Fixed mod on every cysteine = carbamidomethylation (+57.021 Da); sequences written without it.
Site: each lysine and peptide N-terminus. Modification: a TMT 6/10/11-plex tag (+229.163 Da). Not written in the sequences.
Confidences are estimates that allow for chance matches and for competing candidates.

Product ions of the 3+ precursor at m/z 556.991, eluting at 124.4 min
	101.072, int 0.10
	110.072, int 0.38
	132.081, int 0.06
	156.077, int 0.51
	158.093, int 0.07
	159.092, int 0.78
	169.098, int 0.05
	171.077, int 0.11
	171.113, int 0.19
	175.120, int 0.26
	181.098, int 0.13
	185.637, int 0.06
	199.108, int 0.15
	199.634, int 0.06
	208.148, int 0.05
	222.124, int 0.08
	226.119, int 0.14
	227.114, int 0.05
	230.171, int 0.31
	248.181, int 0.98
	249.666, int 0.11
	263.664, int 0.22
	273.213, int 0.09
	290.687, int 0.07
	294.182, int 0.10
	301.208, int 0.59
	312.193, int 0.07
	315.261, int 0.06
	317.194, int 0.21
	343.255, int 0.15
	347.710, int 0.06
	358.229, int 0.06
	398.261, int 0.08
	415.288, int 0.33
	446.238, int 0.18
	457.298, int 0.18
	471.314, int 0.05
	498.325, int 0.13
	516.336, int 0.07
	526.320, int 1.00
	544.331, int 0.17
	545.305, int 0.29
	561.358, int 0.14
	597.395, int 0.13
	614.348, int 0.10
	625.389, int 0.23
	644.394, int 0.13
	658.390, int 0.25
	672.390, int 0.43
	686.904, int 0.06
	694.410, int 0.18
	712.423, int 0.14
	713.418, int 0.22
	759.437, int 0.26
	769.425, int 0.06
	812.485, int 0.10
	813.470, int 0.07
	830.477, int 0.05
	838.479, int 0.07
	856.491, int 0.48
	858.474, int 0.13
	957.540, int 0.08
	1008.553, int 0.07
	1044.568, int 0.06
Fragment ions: 175.120 -> y1; 317.194 -> y3; 446.238 -> y4; 545.305 -> y5; 658.390 -> y6; 759.437 -> y7; 856.491 -> y8; 957.540 -> y9; 1044.568 -> y10; 301.208 -> b1; 398.261 -> b2; 526.320 -> b3; 625.389 -> b4; 712.423 -> b5; 813.470 -> b6; 158.093 -> y1-17; 838.479 -> y8-18; 694.410 -> b5-18; 273.213 -> a1; 498.325 -> a3; 597.395 -> a4; 294.182 -> int PTL-18; 312.193 -> int PTL; 101.072 -> immonium Q; 230.171 -> cleaved tag
Best candidate: APQVSTPTLVEAAR (0.99)
Formula: C70[13C]4H126N19[15N]O23
Monoisotopic mass: 1667.9409 Da
Backbone bonds with an ion: 12 of 13
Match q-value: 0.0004
Source protein: Albumin (Alb, P07724)
Location: 439-452
Protein's organism: Mus musculus
Residues whose order the peaks leave open: none

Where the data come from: The material is from Mus musculus. The sample: material: pancreatic islets; extract: acyl-RAC palmitoylated protein enrichment. Proteins were digested with trypsin. Acquired on Q Exactive HF.